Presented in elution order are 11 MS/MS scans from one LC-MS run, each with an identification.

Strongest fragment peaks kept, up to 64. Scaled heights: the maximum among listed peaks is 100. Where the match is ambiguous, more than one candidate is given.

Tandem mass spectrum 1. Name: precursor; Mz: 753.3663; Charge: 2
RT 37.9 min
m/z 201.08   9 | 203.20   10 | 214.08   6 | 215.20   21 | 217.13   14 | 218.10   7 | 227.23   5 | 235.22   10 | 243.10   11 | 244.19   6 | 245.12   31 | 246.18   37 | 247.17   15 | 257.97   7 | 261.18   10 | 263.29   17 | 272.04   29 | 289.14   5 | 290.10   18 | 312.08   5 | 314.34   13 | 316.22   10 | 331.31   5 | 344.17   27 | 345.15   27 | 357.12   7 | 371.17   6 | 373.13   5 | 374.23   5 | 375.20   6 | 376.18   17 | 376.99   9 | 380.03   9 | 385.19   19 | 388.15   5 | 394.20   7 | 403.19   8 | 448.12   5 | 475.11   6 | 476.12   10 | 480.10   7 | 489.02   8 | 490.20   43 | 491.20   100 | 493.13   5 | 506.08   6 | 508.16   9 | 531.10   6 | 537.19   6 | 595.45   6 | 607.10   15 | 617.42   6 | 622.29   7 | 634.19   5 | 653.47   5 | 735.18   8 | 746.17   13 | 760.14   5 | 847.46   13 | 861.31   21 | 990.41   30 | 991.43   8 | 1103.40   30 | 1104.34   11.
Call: AMSILEDEQLSNR
Confidence: high, 99%
Competing matches: none close
Modifications: none
Chemical formula: C61H104N18O24S
Observed mass: 1504.718 Da
Matched peaks:
203.20	b2+
272.04	b3-H2O+ or y2-NH3+
289.14	y2+
290.10	b3+
375.20	a4+
376.18	y3+
385.19	b4-H2O+
403.19	b4+
489.02	y4+
617.42	y5+
746.17	y6+
760.14	b7+
861.31	y7+
990.41	y8+
991.43	y8+ isotope
1103.40	y9+
1104.34	y9+ isotope

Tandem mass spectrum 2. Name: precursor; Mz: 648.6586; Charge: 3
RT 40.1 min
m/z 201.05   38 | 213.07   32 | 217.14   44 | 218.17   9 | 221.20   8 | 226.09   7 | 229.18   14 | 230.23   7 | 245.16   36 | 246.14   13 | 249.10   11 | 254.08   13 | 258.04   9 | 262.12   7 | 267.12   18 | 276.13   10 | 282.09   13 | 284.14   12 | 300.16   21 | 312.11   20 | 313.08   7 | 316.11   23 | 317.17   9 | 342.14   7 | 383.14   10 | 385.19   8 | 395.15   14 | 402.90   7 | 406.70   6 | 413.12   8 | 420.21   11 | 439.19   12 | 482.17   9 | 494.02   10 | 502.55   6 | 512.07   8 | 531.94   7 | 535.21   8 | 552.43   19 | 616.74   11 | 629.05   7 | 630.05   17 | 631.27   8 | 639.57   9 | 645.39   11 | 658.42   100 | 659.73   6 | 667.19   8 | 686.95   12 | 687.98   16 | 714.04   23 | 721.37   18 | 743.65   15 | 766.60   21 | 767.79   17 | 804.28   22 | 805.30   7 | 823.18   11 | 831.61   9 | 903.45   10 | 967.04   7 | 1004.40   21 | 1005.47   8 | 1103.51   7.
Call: EAVLSEPDVTVHDLYEK
Confidence: high, 99%
Competing matches: none close
Modifications: none
Chemical formula: C86H134N20O31
Observed mass: 1942.954 Da
Matched peaks:
201.05	b2+
258.04	y2-H2O+
276.13	y2+
282.09	b3-H2O+
300.16	b3+
385.19	a4+
395.15	b4-H2O+
402.90	y6++
413.12	b4+
439.19	y3+
482.17	b5-H2O+ or y12+++
535.21	y4-NH3+
552.43	y9++ or y4+
639.57	b12++
658.42	y11++
667.19	y5+
687.98	b13-H2O++
766.60	y13++
804.28	y6+
805.30	y6+ isotope
823.18	y14++
903.45	y7+
1004.40	y8+
1005.47	y8+ isotope
1103.51	y9+

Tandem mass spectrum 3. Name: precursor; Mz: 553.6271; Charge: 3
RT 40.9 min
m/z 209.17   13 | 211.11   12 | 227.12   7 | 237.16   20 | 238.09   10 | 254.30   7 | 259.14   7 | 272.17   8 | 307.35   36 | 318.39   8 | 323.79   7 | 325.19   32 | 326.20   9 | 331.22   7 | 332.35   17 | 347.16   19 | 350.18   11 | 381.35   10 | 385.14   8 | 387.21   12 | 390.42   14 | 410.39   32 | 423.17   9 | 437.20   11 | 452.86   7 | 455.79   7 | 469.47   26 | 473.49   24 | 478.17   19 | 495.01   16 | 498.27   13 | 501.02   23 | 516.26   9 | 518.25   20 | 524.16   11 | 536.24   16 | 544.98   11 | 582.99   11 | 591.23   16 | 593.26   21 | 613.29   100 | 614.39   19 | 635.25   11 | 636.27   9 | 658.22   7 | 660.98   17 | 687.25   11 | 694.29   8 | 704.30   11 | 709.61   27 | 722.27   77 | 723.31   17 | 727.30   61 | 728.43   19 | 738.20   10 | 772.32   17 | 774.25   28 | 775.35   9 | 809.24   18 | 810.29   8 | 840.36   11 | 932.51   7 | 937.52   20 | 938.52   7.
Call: KTTVLDNISYTFEK
Confidence: fairly high, 90%
Competing matches: none close
Modifications: none
Chemical formula: C75H119N17O25
Observed mass: 1657.859 Da
Matched peaks:
259.14	y2-NH3+
272.17	b5++
331.22	b3+
423.17	y3+
524.16	y4+
658.22	b6+
687.25	y5+
772.32	b7+
774.25	y6+
775.35	y6+ isotope

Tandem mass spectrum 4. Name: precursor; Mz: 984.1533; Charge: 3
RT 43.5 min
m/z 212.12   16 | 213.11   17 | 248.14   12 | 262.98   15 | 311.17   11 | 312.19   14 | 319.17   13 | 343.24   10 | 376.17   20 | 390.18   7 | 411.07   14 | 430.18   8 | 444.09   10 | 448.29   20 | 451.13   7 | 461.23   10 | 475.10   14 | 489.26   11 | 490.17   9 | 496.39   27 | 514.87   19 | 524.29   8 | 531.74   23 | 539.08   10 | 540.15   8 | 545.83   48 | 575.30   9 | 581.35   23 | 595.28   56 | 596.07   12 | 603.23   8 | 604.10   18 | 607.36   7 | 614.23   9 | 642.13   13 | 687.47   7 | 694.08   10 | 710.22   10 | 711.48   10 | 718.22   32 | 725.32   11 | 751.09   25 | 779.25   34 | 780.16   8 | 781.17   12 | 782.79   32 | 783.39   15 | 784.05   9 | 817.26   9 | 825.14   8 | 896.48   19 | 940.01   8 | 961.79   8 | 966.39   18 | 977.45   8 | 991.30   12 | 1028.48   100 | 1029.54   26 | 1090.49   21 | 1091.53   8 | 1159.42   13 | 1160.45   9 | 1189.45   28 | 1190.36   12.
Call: IVEHYHPDVVIM(ox)DINMPNVNGVEATK
Confidence: high, 99%
Competing matches: none close
Modifications: oxidation on M12
Chemical formula: C129H204N34O41S2
Observed mass: 2949.438 Da
Matched peaks:
213.11	b2+
248.14	y2+
319.17	y3+
390.18	b6++
430.18	y4-H2O+
448.29	y4+
451.13	a4+
461.23	b4-H2O+
496.39	b8++
514.87	y10++
545.83	b9++
595.28	b10++
604.10	y6+
614.23	a5+
642.13	b5+
694.08	y13++
718.22	y7+
725.32	b12++
779.25	b6+
780.16	b6+ isotope
782.79	b13++
817.26	y8+
896.48	b15++
961.79	b16++
991.30	b8+
1028.48	y10+
1029.54	y10+ isotope
1090.49	b9+
1091.53	b9+ isotope
1159.42	y11+
1160.45	y11+ isotope
1189.45	b10+
1190.36	b10+ isotope

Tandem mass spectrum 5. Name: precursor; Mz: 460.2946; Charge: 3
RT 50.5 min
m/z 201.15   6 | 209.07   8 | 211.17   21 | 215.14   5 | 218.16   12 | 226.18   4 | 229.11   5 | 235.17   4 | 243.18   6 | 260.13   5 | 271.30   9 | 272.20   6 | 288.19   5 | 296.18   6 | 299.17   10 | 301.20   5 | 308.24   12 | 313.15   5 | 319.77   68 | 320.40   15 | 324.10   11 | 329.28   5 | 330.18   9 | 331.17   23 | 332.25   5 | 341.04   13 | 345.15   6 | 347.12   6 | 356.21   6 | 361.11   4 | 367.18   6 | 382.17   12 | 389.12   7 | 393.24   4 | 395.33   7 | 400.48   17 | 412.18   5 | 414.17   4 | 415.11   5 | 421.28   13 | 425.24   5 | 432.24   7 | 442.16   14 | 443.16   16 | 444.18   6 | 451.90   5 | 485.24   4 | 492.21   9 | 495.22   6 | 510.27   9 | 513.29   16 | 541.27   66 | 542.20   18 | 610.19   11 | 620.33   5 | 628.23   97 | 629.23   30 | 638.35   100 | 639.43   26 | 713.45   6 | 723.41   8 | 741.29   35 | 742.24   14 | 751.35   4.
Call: KGITLDLPPIIAK
Confidence: high, 99%
Competing matches: none close
Modifications: none
Chemical formula: C65H115N15O17
Observed mass: 1377.862 Da
Matched peaks:
218.16	y2+
271.30	y5++ or a3+
299.17	b3+
313.15	y3-H2O+
319.77	y6++
331.17	y3+
382.17	b4-H2O+
513.29	b5+
541.27	y5+
542.20	y5+ isotope
628.23	b6+
629.23	b6+ isotope
638.35	y6+
639.43	y6+ isotope
723.41	b7-H2O+
741.29	b7+
742.24	b7+ isotope

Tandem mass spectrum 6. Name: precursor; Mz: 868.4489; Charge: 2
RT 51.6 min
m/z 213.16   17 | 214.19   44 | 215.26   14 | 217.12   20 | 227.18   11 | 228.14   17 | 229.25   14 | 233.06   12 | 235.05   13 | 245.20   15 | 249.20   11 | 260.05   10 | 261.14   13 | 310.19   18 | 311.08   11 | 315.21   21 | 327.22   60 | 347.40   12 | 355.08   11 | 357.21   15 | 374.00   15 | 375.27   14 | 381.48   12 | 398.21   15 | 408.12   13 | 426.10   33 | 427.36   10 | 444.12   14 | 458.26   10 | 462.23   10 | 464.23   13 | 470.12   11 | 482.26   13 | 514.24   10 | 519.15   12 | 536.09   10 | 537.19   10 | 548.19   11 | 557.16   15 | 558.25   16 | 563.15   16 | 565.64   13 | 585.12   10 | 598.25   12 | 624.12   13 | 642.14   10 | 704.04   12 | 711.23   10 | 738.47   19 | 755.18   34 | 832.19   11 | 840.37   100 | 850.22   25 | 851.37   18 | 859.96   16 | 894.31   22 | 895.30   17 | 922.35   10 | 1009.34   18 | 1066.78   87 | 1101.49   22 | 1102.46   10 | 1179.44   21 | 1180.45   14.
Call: NVIVMIGDGMGTPYIR
Confidence: high, 99%
Competing matches: none close
Modifications: none
Chemical formula: C76H126N20O22S2
Observed mass: 1734.883 Da
Matched peaks:
214.19	b2+
327.22	b3+
398.21	a4+
408.12	b4-H2O+
426.10	b4+
548.19	y4+
557.16	b5+
894.31	y8+
1009.34	y9+
1179.44	y11+
1180.45	y11+ isotope

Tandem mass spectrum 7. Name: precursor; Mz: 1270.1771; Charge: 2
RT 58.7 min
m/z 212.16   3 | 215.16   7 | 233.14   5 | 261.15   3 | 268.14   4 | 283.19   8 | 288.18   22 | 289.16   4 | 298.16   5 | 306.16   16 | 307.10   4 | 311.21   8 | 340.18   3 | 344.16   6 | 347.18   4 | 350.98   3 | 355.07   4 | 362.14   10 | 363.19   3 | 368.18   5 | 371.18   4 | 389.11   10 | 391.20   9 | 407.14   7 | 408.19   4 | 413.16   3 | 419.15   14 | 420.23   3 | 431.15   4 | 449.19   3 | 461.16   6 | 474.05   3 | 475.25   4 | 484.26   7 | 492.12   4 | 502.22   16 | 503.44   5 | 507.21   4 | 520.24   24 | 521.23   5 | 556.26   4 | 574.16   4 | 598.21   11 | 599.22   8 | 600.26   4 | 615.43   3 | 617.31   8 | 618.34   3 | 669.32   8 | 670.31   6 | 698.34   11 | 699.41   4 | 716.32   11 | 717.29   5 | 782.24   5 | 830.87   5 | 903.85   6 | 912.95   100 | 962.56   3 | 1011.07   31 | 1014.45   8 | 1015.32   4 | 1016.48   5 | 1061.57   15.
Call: ASFITPVPGGVGPMTITMLAHNTVK
Confidence: fairly high, 90%
Competing matches: none close
Modifications: none
Chemical formula: C114H187N29O32S2
Observed mass: 2538.340 Da
Matched peaks:
288.18	b3-H2O+
306.16	b3+
347.18	y3+
391.20	a4+
419.15	b4+
420.23	b4+ isotope
461.16	y4+
492.12	a5+
502.22	b5-H2O+
520.24	b5+
521.23	b5+ isotope
598.21	y5+
617.31	b6+
618.34	b6+ isotope
669.32	y6+
698.34	b7-H2O+
699.41	b7-H2O+ isotope
716.32	b7+
717.29	b7+ isotope
912.95	y18++
1014.45	y9+
1015.32	y9+ isotope

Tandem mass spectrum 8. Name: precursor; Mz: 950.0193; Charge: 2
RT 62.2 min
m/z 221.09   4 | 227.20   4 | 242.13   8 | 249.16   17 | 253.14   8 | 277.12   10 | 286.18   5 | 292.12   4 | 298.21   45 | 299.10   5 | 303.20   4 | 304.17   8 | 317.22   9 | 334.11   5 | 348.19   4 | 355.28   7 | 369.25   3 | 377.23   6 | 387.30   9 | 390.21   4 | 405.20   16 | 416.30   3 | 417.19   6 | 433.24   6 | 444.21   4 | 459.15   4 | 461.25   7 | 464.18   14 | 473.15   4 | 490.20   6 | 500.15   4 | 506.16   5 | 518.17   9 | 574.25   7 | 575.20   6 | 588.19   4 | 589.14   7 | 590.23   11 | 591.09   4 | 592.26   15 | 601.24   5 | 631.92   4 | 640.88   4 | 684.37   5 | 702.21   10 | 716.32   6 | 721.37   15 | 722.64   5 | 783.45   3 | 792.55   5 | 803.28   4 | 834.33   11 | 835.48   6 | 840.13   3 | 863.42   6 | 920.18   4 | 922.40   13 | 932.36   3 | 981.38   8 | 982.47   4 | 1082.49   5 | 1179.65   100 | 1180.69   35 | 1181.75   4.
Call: AILYGTTPTFLEQFGLK
Confidence: high, 99%
Competing matches: none close
Modifications: none
Chemical formula: C91H139N19O25
Observed mass: 1898.024 Da
Matched peaks:
242.13	y2-H2O+
298.21	b3+
317.22	y3+
433.24	a4+
461.25	b4+
464.18	y4+
490.20	a5+
500.15	b5-H2O+
518.17	b5+
574.25	y5-H2O+
590.23	y10++
592.26	y5+
601.24	b6-H2O+
640.88	y11++
702.21	b7-H2O+
721.37	y6+
834.33	y7+
835.48	y7+ isotope
981.38	y8+
982.47	y8+ isotope
1082.49	y9+
1179.65	y10+
1180.69	y10+ isotope

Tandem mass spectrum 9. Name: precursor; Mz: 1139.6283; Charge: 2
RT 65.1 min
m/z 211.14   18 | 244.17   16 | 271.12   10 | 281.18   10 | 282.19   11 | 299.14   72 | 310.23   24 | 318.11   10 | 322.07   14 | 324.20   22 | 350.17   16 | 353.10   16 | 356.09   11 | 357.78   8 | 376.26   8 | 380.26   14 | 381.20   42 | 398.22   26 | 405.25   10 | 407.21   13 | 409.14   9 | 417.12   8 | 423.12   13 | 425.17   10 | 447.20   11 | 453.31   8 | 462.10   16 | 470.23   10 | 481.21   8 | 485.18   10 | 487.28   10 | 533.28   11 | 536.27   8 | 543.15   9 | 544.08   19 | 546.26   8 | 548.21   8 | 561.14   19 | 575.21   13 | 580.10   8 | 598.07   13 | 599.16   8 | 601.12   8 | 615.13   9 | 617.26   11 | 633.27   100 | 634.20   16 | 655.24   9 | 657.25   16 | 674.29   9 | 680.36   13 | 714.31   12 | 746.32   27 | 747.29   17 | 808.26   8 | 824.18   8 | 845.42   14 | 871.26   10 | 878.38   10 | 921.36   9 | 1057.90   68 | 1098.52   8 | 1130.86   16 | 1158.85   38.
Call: QAVVYLGM(ox)IETPDVLPLLYK
Confidence: high, 99%
Competing matches: none close
Modifications: oxidation on M8
Chemical formula: C107H172N22O30S
Observed mass: 2277.242 Da
Matched peaks:
271.12	a3+
281.18	b3-H2O+
282.19	b3-NH3+
299.14	b3+
310.23	y2+
380.26	b4-H2O+
381.20	b4-NH3+
398.22	b4+
405.25	y3-H2O+
423.12	y3+
533.28	a5+
536.27	y4+
543.15	b5-H2O+
561.14	b5+
580.10	y10++
633.27	y5+
634.20	y5+ isotope
657.25	b6-NH3+
674.29	b6+
714.31	b7-NH3+
746.32	y6+
747.29	y6+ isotope
845.42	y7+
878.38	b8+
1057.90	y9+
1130.86	precursor-H2O++
1158.85	y10+

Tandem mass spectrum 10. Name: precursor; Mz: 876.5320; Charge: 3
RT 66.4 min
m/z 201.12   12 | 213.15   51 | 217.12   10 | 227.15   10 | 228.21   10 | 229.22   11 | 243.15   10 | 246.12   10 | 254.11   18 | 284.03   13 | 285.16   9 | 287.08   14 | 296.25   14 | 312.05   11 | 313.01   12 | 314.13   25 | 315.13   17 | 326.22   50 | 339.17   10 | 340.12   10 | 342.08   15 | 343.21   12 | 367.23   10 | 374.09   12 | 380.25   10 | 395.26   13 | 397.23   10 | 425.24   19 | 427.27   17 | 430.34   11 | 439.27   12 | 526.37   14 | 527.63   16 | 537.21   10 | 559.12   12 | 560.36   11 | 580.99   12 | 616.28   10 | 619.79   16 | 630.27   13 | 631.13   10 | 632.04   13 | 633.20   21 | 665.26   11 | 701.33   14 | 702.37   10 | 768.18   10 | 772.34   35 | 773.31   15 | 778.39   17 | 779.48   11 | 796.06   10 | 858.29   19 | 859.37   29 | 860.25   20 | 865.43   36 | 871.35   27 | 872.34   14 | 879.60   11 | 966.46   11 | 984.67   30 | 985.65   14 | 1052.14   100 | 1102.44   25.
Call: IVLVTPPGKDGLLSPGVLVAAAELGIK
Confidence: high, 99%
Competing matches: none close
Modifications: none
Chemical formula: C122H211N29O34
Observed mass: 2626.574 Da
Matched peaks:
213.15	b2+
243.15	y2-NH3+
326.22	b3+
425.24	b4+
430.34	y4+
526.37	b5+
559.12	y5+
630.27	y6+
701.33	y7+
772.34	y8+
773.31	y8+ isotope
871.35	y9+
872.34	y9+ isotope
984.67	y10+
985.65	y10+ isotope
1102.44	y23++

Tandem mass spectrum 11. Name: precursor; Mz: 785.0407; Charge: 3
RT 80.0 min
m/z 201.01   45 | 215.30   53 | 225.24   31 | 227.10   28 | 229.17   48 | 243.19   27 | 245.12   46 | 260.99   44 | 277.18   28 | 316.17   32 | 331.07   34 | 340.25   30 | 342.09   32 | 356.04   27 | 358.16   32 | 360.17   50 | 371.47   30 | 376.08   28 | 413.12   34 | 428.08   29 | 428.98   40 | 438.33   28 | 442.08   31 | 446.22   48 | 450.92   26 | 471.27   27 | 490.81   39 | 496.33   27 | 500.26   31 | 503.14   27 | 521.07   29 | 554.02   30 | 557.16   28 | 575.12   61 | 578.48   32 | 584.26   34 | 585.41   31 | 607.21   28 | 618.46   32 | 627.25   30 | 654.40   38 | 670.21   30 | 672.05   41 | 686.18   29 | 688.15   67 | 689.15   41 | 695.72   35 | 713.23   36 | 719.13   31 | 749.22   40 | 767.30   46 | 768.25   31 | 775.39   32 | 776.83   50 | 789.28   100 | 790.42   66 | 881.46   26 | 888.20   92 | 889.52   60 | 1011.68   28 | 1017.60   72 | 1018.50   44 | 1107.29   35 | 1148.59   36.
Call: ELDEDEFVEVMEVTLEDALK
Confidence: high, 99%
Competing matches: none close
Modifications: none
Chemical formula: C102H161N21O40S
Observed mass: 2352.100 Da
Matched peaks:
331.07	y3+
358.16	b3+
428.08	y4-H2O+
446.22	y4+
557.16	y5-H2O+
575.12	y5+
688.15	y6+
789.28	y7+
790.42	y7+ isotope
888.20	y8+
1011.68	b17++
1017.60	y9+
1018.50	y9+ isotope
1148.59	y10+

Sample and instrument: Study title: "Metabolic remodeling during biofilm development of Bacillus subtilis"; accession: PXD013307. The sample under study is from Bacillus subtilis subsp. subtilis NCIB 3610 = ATCC 6051 = DSM 10. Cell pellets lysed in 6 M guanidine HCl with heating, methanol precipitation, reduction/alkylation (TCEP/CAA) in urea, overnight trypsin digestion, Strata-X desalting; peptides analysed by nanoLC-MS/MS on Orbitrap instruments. Conditions of this sample: strain: NCIB 3610; material: pellicle biofilm cells; time: 28 h. Digestion protease: trypsin. Peptides were fragmented with HCD. Fragment tolerance: 0.5 m/z.